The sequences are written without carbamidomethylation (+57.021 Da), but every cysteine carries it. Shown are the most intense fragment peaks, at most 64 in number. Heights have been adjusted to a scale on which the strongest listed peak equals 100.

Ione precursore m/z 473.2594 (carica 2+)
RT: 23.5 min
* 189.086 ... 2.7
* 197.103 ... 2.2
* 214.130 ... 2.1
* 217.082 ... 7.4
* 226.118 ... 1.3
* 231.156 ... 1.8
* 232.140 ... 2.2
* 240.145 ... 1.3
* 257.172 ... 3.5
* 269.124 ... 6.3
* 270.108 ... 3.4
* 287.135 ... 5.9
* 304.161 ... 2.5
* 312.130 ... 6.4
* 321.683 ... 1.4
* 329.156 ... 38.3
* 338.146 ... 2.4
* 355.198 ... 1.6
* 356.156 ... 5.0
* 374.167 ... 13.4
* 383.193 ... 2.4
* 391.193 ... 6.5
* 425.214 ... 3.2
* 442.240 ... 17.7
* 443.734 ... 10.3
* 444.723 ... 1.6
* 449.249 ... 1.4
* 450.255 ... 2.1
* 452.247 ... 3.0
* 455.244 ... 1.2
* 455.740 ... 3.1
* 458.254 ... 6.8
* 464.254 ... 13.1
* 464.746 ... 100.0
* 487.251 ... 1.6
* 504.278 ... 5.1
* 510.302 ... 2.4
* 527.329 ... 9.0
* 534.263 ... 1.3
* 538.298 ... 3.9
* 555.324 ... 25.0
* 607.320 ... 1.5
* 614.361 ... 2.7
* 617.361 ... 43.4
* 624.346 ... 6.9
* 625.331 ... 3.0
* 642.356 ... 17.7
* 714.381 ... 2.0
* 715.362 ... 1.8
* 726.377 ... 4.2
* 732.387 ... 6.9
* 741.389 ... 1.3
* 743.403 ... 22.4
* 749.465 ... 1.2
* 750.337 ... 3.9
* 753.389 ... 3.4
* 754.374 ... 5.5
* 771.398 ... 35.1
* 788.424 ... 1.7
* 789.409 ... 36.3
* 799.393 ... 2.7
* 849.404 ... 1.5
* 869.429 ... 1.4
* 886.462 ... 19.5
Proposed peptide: RGDLISER - 0.99
Formula: C38H68N14O14 | Calculated mass: 944.5039 Da | Error: +0.3 ppm | Intensity explained: 82% | Protein match: NADH-ubiquinone oxidoreductase B15 subunit (CTHT_0024350, G0S5C8) | Residues the ladder does not order: none
Peak annotations:
189.09	int(SE-CO)
197.10	b2-NH3+
214.13	b2+
217.08	int(SE)
287.14	y2-NH3+
304.16	y2+
312.13	b3-NH3+
321.68	b6++
329.16	b3+
374.17	y3-NH3+
391.19	y3+
425.21	b4-NH3+
442.24	b4+
464.25	precursor-H2O++
464.75	precursor-NH3++
487.25	y4-NH3+
504.28	y4+
527.33	a5+
538.30	b5-NH3+
555.32	b5+
614.36	a6+
617.36	y5+
624.35	b6-H2O+
625.33	b6-NH3+
642.36	b6+
714.38	y6-H2O+
715.36	y6-NH3+
732.39	y6+
743.40	a7+
753.39	b7-H2O+
754.37	b7-NH3+
771.40	b7+
789.41	y7+

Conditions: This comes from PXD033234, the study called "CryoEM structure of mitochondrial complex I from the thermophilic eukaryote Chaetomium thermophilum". The sample was sourced from Thermochaetoides thermophila. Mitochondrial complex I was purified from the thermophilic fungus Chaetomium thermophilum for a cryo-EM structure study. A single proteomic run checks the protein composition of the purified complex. Experimental condition: material: purified mitochondrial complex I. Proteins were cut into peptides with trypsin. The peptide ions were fragmented by HCD; the mass spectrometer was Orbitrap Fusion Lumos.